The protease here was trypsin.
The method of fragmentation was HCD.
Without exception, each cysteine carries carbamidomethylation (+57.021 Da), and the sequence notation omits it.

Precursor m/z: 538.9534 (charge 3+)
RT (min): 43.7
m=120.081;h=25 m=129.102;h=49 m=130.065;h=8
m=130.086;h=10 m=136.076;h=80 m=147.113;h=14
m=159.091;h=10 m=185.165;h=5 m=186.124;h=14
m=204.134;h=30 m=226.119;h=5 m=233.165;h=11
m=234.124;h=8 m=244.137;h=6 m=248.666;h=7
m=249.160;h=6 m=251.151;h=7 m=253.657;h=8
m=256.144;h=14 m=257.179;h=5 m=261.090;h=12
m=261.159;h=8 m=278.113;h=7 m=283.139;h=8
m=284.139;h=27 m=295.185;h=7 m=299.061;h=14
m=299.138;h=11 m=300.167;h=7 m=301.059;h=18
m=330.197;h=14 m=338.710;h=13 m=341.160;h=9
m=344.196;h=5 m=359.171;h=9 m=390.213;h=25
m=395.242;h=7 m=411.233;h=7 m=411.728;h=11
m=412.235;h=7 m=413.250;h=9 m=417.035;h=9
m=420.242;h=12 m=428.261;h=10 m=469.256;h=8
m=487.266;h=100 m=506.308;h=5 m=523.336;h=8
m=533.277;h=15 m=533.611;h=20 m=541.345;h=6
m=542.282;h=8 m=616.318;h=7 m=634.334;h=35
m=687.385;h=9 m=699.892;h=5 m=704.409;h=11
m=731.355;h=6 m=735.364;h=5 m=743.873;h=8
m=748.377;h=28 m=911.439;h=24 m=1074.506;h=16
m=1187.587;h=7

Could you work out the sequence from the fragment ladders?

Neutral mass 1613.838 Da (precursor m/z 538.9534, 3+).

y ladder from the C-terminus, baseline water + proton = 19.018:
y1 147.113: +128.095 = K
y2 204.134: +57.021 = G
y3 390.213: +186.079 = W
y4 487.266: +97.053 = P
y5 634.334: +147.068 = F
y6 748.377: +114.043 = N
y7 911.439: +163.062 = Y
y8 1074.506: +163.067 = Y
y9 1187.587: +113.081 = L/I
Delta (MH+ - last y): 427.26 = a stretch that the mass alone does not identify

b ladder as read from the N-terminus, with a proton (1.007) as the base:
b2 186.124: +185.117 = a gap that could be G + K
b3 300.167: +114.043 = N
b4 428.261: +128.094 = K
b5 541.345: +113.084 = L/I
b6 704.409: +163.064 = Y

These singly charged ions give only part of the sequence: [gap 185.117]NKLYYNFPWGK. Read L as L or I.

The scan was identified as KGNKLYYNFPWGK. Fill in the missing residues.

Gap 185.117 -> KG (185.116)
Calculated mass 1613.835 Da; observed 1613.838 Da.

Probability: 99%
Peak labels:
mz,ion
147.113,y1
204.134,y2
390.213,y3
487.266,y4
244.137,y4^2
634.334,y5
748.377,y6
911.439,y7
1074.506,y8
1187.587,y9
743.873,y12^2
186.124,b2
300.167,b3
428.261,b4
541.345,b5
704.409,b6
129.102,y1-18
130.086,y1-17
469.256,y4-18
731.355,y6-17
735.364,y12-17^2
283.139,b3-17
411.233,b4-17
523.336,b5-18
687.385,b6-17
344.196,b6-17^2
533.277,precursor-17^3
256.144,internal-PW-28
278.113,internal-YN
284.139,internal-PW
341.160,internal-PWG
359.171,internal-NFP
413.250,internal-GNKL
120.081,Imm-F
136.076,Imm-Y
159.091,Imm-W
533.611,precursor-17^3 isotope